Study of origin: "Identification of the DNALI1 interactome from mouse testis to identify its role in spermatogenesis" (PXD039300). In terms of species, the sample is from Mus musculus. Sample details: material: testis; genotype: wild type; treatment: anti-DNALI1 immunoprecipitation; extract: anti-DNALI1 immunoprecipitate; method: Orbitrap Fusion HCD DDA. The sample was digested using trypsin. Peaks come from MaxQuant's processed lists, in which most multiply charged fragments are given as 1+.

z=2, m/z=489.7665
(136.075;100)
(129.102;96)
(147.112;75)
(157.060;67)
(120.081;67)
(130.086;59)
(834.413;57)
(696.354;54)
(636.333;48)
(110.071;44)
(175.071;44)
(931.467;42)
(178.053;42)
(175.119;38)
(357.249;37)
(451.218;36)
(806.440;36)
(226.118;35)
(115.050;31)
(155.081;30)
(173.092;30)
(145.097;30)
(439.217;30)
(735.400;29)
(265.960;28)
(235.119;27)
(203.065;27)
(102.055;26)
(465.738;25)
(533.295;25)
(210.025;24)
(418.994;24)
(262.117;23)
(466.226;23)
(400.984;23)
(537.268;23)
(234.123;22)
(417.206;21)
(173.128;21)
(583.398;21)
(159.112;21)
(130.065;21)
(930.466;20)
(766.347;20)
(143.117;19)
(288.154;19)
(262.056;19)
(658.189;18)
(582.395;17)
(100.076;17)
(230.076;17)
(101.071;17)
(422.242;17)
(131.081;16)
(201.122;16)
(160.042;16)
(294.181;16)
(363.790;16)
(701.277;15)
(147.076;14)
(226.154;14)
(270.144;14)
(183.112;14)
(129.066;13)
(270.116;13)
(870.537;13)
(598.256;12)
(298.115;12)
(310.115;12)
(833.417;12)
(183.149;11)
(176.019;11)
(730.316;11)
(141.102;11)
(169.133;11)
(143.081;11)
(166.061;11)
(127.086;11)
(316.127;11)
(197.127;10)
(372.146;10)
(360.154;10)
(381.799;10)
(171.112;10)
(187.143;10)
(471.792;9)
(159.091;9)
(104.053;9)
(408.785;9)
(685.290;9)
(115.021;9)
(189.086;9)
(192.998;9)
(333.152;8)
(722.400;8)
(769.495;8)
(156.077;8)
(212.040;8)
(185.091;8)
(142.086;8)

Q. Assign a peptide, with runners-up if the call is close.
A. KDVENVFK
Conf.: 0.90

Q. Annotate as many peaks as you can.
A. 102.06 [immonium E], 120.08 [immonium F], 129.10 [y1-18], 130.09 [y1-17], 147.11 [y1], 226.12 [b2-18], 294.18 [y2], 417.21 [y7-17^2], 636.33 [y5], 735.40 [y6], 833.42 [y7-17]

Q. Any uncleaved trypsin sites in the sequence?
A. Missed cleavage count: 1; located after K1.

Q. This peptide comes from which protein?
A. E3 ubiquitin-protein ligase RNF213 (Rnf213, E9Q555), residues 785 to 792.